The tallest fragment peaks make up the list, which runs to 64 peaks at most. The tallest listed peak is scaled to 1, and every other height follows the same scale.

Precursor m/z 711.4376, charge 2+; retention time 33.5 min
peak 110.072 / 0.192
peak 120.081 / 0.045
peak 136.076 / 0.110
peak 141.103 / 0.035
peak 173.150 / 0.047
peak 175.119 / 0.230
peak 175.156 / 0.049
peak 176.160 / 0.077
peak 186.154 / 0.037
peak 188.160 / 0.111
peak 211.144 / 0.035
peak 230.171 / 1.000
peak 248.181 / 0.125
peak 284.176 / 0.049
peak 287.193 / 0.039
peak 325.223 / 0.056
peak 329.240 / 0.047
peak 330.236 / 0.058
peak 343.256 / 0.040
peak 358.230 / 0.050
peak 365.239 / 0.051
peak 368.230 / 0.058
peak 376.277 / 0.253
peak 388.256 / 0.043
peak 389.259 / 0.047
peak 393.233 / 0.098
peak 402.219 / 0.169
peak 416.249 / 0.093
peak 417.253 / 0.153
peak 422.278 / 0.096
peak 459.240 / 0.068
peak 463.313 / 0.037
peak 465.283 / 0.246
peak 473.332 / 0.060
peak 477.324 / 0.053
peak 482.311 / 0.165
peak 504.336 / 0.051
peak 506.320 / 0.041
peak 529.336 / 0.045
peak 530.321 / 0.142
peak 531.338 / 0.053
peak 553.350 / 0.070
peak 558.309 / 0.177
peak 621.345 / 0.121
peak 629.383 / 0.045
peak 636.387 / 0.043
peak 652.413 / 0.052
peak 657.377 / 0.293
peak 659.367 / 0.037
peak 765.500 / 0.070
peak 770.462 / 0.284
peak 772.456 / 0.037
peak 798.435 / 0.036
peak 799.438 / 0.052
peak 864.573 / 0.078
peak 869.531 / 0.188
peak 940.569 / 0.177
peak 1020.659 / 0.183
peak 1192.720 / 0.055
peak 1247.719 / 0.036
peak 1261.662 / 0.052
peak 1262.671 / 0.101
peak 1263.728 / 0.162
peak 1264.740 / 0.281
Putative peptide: (+229.16)-GDGVVLVAPPLR
Assignment confidence: near certain
Calculated monoisotopic mass: 1420.8605 Da
Error: +0.1 ppm
Share of listed intensity explained: 51%
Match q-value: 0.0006
Protein match: U6 snRNA-associated Sm-like protein LSm3 (LSM3, P62310)
Position in protein: 89-100
Organism: Homo sapiens
Order not shown by the fragments: P9-L11
Annotation:
peak 110.072 / 0.192 = none
peak 120.081 / 0.045 = none
peak 136.076 / 0.110 = none
peak 141.103 / 0.035 = none
peak 173.150 / 0.047 = none
peak 175.119 / 0.230 = y1+
peak 175.156 / 0.049 = none
peak 176.160 / 0.077 = none
peak 186.154 / 0.037 = none
peak 188.160 / 0.111 = none
peak 211.144 / 0.035 = none
peak 230.171 / 1.000 = intact tag
peak 248.181 / 0.125 = none
peak 284.176 / 0.049 = none
peak 287.193 / 0.039 = b1+
peak 325.223 / 0.056 = none
peak 329.240 / 0.047 = none
peak 330.236 / 0.058 = none
peak 343.256 / 0.040 = none
peak 358.230 / 0.050 = none
peak 365.239 / 0.051 = none
peak 368.230 / 0.058 = y3-NH3+
peak 376.277 / 0.253 = none
peak 388.256 / 0.043 = none
peak 389.259 / 0.047 = none
peak 393.233 / 0.098 = none
peak 402.219 / 0.169 = b2+
peak 416.249 / 0.093 = none
peak 417.253 / 0.153 = none
peak 422.278 / 0.096 = none
peak 459.240 / 0.068 = b3+
peak 463.313 / 0.037 = none
peak 465.283 / 0.246 = y4-NH3+
peak 473.332 / 0.060 = none
peak 477.324 / 0.053 = none
peak 482.311 / 0.165 = y4+
peak 504.336 / 0.051 = none
peak 506.320 / 0.041 = none
peak 529.336 / 0.045 = none
peak 530.321 / 0.142 = none
peak 531.338 / 0.053 = none
peak 553.350 / 0.070 = y5+
peak 558.309 / 0.177 = b4+
peak 621.345 / 0.121 = none
peak 629.383 / 0.045 = a5+
peak 636.387 / 0.043 = none
peak 652.413 / 0.052 = y6+
peak 657.377 / 0.293 = b5+
peak 659.367 / 0.037 = none
peak 765.500 / 0.070 = y7+
peak 770.462 / 0.284 = b6+
peak 772.456 / 0.037 = none
peak 798.435 / 0.036 = none
peak 799.438 / 0.052 = none
peak 864.573 / 0.078 = y8+
peak 869.531 / 0.188 = b7+
peak 940.569 / 0.177 = b8+
peak 1020.659 / 0.183 = y10+
peak 1192.720 / 0.055 = none
peak 1247.719 / 0.036 = none
peak 1261.662 / 0.052 = none
peak 1262.671 / 0.101 = none
peak 1263.728 / 0.162 = none
peak 1264.740 / 0.281 = none

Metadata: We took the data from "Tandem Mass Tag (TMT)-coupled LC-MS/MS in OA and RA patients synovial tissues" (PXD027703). The material is from Homo sapiens. Experimental condition: run type: fraction series; material: synovial tissue; mixed groups: rheumatoid arthritis pools and osteoarthritis pools; extract: high pH reversed-phase peptide fraction. The protease here was trypsin. Mass spectrometer: Q Exactive. Fragmentation method: HCD.